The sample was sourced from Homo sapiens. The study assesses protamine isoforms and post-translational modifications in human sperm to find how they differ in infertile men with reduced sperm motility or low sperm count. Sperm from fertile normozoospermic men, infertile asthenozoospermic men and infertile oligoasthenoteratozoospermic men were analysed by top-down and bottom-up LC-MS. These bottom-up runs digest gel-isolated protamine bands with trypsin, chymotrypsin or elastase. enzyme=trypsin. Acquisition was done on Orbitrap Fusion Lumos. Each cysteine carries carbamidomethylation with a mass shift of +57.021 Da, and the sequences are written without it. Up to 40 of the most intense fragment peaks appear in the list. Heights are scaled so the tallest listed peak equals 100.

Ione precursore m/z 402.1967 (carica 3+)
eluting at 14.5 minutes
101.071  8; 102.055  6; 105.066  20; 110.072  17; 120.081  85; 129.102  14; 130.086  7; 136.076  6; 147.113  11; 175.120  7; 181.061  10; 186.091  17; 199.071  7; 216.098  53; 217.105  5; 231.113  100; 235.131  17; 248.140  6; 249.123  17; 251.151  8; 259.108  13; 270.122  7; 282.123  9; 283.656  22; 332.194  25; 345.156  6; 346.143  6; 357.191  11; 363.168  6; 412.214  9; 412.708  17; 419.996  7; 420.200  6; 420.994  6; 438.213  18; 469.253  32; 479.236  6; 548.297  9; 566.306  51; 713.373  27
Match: EFSQFPHGQK
Confidence in the match: confident, 99%
Modified residues: none
Monoisotopic mass: 1203.5673 Da
Precursor error: +0.8 ppm
Explained intensity: 64%
Cleavages seen: 5 of 9
Precursor neutral mass: 1203.568 Da
Termini: one end was not made by the enzyme
Interpreted peaks: F immonium 120.081; int(SQ) 216.098; y5 566.306; y4 469.253; y6 713.373; y3 332.194; y5²⁺ 283.656; a2 249.123; y4²⁺ 235.131; y7-NH3²⁺ 412.708; H immonium 110.072; y1-H2O 129.102; b2-H2O 259.108; y6²⁺ 357.191; y1 147.113; Q immonium 101.071; y1-NH3 130.086; int(FSQ-H2O) 345.156; int(FSQ) 363.168; int(PHGQ) 420.200; b3-H2O 346.143; a1 102.055